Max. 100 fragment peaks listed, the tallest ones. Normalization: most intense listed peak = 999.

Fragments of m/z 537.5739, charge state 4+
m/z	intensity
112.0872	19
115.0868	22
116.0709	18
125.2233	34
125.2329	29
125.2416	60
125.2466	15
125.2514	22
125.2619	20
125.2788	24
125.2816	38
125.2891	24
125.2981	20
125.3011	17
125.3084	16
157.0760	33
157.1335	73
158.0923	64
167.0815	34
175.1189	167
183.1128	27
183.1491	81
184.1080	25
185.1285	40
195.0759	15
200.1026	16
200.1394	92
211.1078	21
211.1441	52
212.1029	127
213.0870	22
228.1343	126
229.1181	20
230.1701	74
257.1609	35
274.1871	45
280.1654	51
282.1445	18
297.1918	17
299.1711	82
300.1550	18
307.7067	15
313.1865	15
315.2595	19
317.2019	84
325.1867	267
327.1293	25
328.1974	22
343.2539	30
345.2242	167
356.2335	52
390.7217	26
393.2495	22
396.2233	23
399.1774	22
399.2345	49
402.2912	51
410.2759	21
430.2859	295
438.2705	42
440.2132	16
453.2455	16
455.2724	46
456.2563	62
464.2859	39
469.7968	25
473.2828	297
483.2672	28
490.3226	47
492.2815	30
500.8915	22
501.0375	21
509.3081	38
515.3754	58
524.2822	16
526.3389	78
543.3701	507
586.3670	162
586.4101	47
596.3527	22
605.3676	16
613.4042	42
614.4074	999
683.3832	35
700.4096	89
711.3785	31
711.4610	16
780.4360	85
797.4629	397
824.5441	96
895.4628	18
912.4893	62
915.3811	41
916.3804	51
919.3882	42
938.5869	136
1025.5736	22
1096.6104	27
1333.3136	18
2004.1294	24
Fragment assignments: y1 +R 175.1189, y2 +V 274.1871, y3 +A 345.2242, y4 +Q 473.2828, y5 +I 586.3670, y6 +N 700.4096, y7 +P 797.4629, y7++ 399.2345, y8 +D 912.4893, y9 +I 1025.5736, y10 +A 1096.6104, b1 +(tmt)-S 317.2019, b2 +L 430.2859, b3 +L 543.3701, b4 +A 614.4074, b5 +P 711.4610, b6 +L 824.5441, b7 +N 938.5869, y1-NH3 158.0923, y2-NH3 257.1609, y3-NH3 328.1974, y4-H2O 455.2724, y4-NH3 456.2563, y6-NH3 683.3832, y7-NH3 780.4360, y7-NH3++ 390.7217, y8-NH3 895.4628, a2 402.2912, a3 515.3754, a4 586.4101, internal LA-CO 157.1335, internal PL-CO 183.1491, internal PN-CO 184.1080, internal LA 185.1285, internal QA 200.1026, internal LN-CO 200.1394, internal PL 211.1441, internal PN 212.1029, internal DP 213.0870, internal LN 228.1343, internal ID 229.1181, internal NLA 299.1711, internal AID 300.1550, internal IQA 313.1865, internal PLN 325.1867, internal DPN 327.1293, internal APLN 396.2233, internal PLNL 438.2705, internal IDPN 440.2132, internal PNIQ 453.2455, internal PLNLA 509.3081, internal PNIQA 524.2822, R-NH3 immonium 112.0872, whole tag 230.1701
Peptide candidates: {"(tmt)-SLLAPLNLAIDPNIQAVR": "very strong"}
PTMs: a TMT 6/10/11-plex tag on the N-terminus | Molecular formula: C94[13C]4H168N25[15N]O27 | Precursor error: -0.6 ppm | Cleavages seen: 17 of 17 | Neutral mass: 2146.266 Da | Residues whose order the peaks leave open: none

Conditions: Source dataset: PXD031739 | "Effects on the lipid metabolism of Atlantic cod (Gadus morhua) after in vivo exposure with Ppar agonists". The origin of the sample is Gadus morhua. Experimental condition: material: liver. Enzyme used for proteolysis: trypsin. Instrument and fragmentation method: Q Exactive, HCD.